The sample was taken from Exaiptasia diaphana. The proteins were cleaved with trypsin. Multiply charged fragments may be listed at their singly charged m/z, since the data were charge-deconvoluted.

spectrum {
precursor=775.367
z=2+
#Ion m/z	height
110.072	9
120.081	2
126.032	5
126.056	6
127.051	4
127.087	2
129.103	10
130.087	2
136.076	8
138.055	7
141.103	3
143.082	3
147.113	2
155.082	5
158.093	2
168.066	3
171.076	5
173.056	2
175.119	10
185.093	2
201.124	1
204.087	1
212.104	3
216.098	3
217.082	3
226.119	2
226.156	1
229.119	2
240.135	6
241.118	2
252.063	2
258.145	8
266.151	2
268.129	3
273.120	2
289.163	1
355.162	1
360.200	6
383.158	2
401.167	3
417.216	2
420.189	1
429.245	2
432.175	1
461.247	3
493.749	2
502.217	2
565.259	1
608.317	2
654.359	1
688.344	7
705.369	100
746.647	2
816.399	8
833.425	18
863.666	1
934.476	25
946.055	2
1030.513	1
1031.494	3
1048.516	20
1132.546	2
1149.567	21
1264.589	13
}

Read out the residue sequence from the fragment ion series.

The 2+ precursor at m/z 775.367 corresponds to a neutral mass of 1548.719 Da.

y-ion series, C-terminus onward, starting at 19.018 (water plus a proton):
y1 175.119: +156.101 = R
y2 289.163: +114.044 = N
y3 360.200: +71.037 = A
y4 461.247: +101.047 = T
y5 608.317: +147.070 = F
y6 705.369: +97.052 = P
y7 833.425: +128.056 = Q
y8 934.476: +101.051 = T
y9 1048.516: +114.040 = N
y10 1149.567: +101.051 = T
y11 1264.589: +115.022 = D
Gap from the last y ion to MH+: 285.14 = a gap, perhaps E + R, or V + W

b ladder, starting at 1.007 for a proton, read from the N-terminus:
b2 173.056: +172.049 = a gap, perhaps D + G
b4 401.167: +228.111 = a gap, perhaps D + L/I, or E + V, or M + P
b5 502.217: +101.050 = T

Between the cleavages of b 173.056 and y 1264.589, by the precursor mass: 113.09 = L/I

Partial sequence: (172.049 Da)LDTNTQPFTANR. Read L as L or I.

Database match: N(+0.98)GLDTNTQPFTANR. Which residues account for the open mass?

172.049 = N(+0.98)G (calculated 172.048)
Whole peptide: calculated 1548.717 Da, measured 1548.719.

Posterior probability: 98%
Interpreted peaks:
  120.081 Imm-F
  158.093 y1-NH3
  173.056 b2
  175.119 y1
  201.124 int. LD-CO
  216.098 int. TN
  217.082 int. DT
  226.119 int. QP
  229.119 int. LD
  258.145 a3
  268.129 b3-H2O
  289.163 y2
  360.200 y3
  383.158 b4-H2O
  401.167 b4
  417.216 y7++
  432.175 int. DTNT
  461.247 y4
  502.217 b5
  608.317 y5
  688.344 y6-NH3
  705.369 y6
  816.399 y7-NH3
  833.425 y7
  934.476 y8
  1030.513 y9-H2O
  1031.494 y9-NH3
  1048.516 y9
  1132.546 y10-NH3
  1149.567 y10
  1264.589 y11